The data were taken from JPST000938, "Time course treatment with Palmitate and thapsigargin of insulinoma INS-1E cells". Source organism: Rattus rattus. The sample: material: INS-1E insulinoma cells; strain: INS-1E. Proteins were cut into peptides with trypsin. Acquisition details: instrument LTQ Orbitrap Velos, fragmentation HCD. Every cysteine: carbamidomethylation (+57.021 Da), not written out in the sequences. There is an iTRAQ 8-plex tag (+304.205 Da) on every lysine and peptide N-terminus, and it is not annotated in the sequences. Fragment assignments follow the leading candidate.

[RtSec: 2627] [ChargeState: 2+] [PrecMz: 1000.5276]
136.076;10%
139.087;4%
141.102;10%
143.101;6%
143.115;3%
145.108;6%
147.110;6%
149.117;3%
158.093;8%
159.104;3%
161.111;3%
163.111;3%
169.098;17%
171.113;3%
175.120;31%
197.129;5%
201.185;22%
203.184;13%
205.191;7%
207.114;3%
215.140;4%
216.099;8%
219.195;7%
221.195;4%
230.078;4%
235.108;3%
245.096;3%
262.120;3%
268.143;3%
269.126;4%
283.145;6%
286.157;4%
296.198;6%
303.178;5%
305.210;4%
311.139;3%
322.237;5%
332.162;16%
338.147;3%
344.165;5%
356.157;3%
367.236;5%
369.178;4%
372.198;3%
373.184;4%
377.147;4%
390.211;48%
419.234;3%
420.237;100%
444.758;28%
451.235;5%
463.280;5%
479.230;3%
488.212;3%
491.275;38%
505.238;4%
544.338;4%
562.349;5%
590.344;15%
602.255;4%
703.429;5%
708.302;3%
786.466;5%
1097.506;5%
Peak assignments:
ion	m/z
y1+ +R	175.120
y2+ +Q	303.178
y3+ +S	390.211
y4+ +D	505.238
y9+	1097.506
b1+ +N[+0.9840]	420.237
b2+ +A	491.275
b3+ +V	590.344
b4+ +I	703.429
y1-NH3+	158.093
y3-H2O+	372.198
y3-NH3+	373.184
y4-NH3+	488.212
y5-NH3+	602.255
b5-H2O+	786.466
a2+	463.280
a3+	562.349
internal PA-CO	141.102
internal AV-CO	143.115
internal PA	169.098
internal AV	171.113
internal VP	197.129
internal AY-CO	207.114
internal IT	215.140
internal SQ	216.099
internal ND	230.078
internal AY	235.108
internal FN	262.120
internal YF-CO	283.145
internal YF	311.139
internal PAY	332.162
internal FND	377.147
internal PAYF	479.230
internal PAYFND	708.302
immonium Y	136.076
whole tag	305.210
Suggested sequence: N[+0.9840]AVITVPAYFNDSQR (confidence 99%)
Elemental formula: C82[13C]7H138N23[15N]O28; Theoretical neutral mass: 1999.0318 Da; Explained intensity: 70%; Bond coverage: 9 of 14